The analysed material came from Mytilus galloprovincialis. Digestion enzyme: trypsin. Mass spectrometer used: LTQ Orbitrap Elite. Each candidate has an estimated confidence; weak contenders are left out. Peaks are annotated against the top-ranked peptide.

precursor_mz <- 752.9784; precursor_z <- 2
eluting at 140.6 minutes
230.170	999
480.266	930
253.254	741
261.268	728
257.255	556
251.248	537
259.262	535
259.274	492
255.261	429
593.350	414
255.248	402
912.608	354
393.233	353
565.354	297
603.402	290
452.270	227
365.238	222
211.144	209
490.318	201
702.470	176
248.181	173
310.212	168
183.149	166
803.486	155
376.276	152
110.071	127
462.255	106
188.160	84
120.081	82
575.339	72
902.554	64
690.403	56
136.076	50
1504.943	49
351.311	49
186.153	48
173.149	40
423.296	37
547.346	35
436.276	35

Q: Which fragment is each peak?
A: 376.276 y_1+, 490.318 y_2+, 603.402 y_3+, 702.470 y_4+, 912.608 y_6+, 393.233 b_1+, 480.266 b_2+, 593.350 b_3+, 690.403 b_4+, 803.486 b_5+, 902.554 b_6+, 462.255 b_2-H2O+, 575.339 b_3-H2O+, 365.238 a_1+, 452.270 a_2+, 565.354 a_3+, 1504.943 precursor+, 310.212 PIV internal, 423.296 IPIV internal, 136.076 imm(Y), 230.170 whole tag

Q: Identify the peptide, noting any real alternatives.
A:
  [+229.1629]-YSIPIVLNK[+229.1629], confident, 98%

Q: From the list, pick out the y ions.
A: y1, y2, y3, y4 and y6.

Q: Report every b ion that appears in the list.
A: b1, b2, b3, b4, b5 and b6.